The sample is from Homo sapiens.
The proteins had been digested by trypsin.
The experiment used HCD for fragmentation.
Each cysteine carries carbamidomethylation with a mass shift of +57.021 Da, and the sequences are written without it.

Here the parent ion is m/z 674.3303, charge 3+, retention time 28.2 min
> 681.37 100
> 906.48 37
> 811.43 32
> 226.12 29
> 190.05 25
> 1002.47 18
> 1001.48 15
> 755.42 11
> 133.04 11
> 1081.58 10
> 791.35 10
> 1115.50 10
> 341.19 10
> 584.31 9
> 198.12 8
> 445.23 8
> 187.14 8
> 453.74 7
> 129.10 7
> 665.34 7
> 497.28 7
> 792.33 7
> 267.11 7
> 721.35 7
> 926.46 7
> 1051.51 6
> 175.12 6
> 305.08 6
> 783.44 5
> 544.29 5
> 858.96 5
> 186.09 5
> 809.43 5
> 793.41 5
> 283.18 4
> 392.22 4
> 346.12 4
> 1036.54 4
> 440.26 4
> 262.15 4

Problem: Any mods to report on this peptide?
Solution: Yes, acetylation on the N-terminus and oxidation on M1.

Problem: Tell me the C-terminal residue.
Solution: R (arginine).

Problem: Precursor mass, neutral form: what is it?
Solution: 2019.969 Da, from (m/z − 1.00728) × 3.

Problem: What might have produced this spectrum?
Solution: (+42.01)-M(+15.99)DPGKDKEGVPQPSGPPAR
Match probability: 99%

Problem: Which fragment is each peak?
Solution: 681.37 = y7, 906.48 = y9, 226.12 = internal-PQ, 190.05 = b1, 1115.50 = b10, 341.19 = y7++, 584.31 = y6, 198.12 = internal-PQ-CO, 445.23 = y9-NH3++, 453.74 = y9++, 497.28 = y5, 1051.51 = b10-CH4SO, 175.12 = y1, 305.08 = b2, 858.96 = y17++, 809.43 = y8, 283.18 = internal-PGK, 440.26 = y4

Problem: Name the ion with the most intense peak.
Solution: m/z 681.37 is identified as y7, representing the last 7 residues (PSGPPAR), charge 1+.

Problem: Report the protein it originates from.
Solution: DNA excision repair protein ERCC-1 (ERCC1, P07992), residues 1 to 19.

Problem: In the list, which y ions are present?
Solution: y1, y4, y5, y6, y7, y8, y9 and y17.